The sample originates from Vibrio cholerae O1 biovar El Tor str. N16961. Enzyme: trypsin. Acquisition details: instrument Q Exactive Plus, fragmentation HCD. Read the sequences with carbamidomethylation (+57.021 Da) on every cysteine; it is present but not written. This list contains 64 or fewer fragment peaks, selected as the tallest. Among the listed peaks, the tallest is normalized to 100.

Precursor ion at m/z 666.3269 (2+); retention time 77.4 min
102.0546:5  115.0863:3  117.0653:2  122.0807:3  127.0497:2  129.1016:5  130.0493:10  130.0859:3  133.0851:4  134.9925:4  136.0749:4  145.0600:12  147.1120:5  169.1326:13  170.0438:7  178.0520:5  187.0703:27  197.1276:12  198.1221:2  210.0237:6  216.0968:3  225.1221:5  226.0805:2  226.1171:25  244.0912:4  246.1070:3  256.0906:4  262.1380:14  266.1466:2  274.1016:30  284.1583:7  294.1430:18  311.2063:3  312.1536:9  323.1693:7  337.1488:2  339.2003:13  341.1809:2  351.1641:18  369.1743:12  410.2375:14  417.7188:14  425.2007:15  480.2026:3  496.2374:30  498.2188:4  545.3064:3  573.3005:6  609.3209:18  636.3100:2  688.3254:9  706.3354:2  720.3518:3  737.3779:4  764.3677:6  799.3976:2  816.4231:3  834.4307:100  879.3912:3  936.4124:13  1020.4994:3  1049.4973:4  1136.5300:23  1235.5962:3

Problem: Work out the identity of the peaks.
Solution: 147.1120 -> y1; 262.1380 -> y2; 425.2007 -> y3; 496.2374 -> y4; 609.3209 -> y5; 737.3779 -> y6; 834.4307 -> y7; 417.7188 -> y7++; 1020.4994 -> y9; 225.1221 -> b2; 312.1536 -> b3; 369.1743 -> b4; 498.2188 -> b5; 129.1016 -> y1-H2O; 130.0859 -> y1-NH3; 720.3518 -> y6-NH3; 816.4231 -> y7-H2O; 294.1430 -> b3-H2O; 351.1641 -> b4-H2O; 480.2026 -> b5-H2O; 197.1276 -> a2; 284.1583 -> a3; 341.1809 -> a4; 117.0653 -> int SG-CO; 127.0497 -> int SG-H2O; 145.0600 -> int SG; 187.0703 -> int GE; 198.1221 -> int PQ-CO; 226.1171 -> int PQ; 256.0906 -> int SGE-H2O; 274.1016 -> int SGE; 339.2003 -> int PQI; 410.2375 -> int PQIA; 573.3005 -> int PQIAY; 688.3254 -> int PQIAYD; 102.0546 -> immonium E; 136.0749 -> immonium Y

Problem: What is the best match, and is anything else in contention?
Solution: (-17.03)-QLSGEPQIAYDK
Reliability: high, 99%
Runners-up: none

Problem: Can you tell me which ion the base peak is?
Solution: The ion at m/z 834.4307 is y7, corresponding to the last 7 residues (PQIAYDK), charge 1+.

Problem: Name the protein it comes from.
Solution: Glutaminase (glsA, Q9KUR1), residues 142 to 153.